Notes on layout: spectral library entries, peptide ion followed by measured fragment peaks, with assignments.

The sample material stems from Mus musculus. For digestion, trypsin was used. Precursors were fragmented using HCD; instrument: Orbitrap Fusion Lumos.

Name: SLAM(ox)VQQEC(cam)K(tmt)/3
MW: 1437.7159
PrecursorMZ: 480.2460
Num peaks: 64
133.043 11 C(cam) immonium
138.055 23
173.128 86 a2
178.199 7
178.206 5
195.076 3
201.123 25 b2
202.053 9
212.103 4
213.639 3
219.080 30 internal AM(ox)
219.116 10 internal M(ox)V-CO
226.155 3
228.134 5 internal VQ
230.170 29 tag ion
239.114 3
240.098 11 internal QE-H2O
241.082 9
245.638 4
247.111 5 internal M(ox)V
254.150 6 b3-H2O
257.125 3 internal QQ
258.109 5 internal QE
260.144 3 y2-NH3^2+
268.657 9 y2^2+
272.161 32 b3
306.109 3
313.244 4
318.148 10 internal AM(ox)V
324.119 3
332.164 4 internal LAM(ox)
335.175 3
339.167 3
352.114 5
355.197 3 b4-CH4SO
360.159 7
375.170 5 internal M(ox)VQ
376.276 85 y1
388.202 4 y4-H2O^2+
401.185 5 b4-H2O
419.196 30 b4
426.271 3
443.718 4
446.206 5 internal AM(ox)VQ
452.232 3 y5-H2O^2+
454.266 8 b5-CH4SO
490.269 6 a5
500.253 4 b5-H2O
518.264 9 b5
519.280 6 y2-NH3
536.306 100 y2
582.325 3 b6-CH4SO
646.322 3 b6
647.338 20 y3-H2O
665.349 35 y3
758.370 8
775.395 5 y4-H2O
776.380 19 y4-NH3
793.407 16 y4
886.427 6
887.412 6
904.438 7 y5-NH3
921.463 5 y5
1020.534 3 y6
Confidence: 99%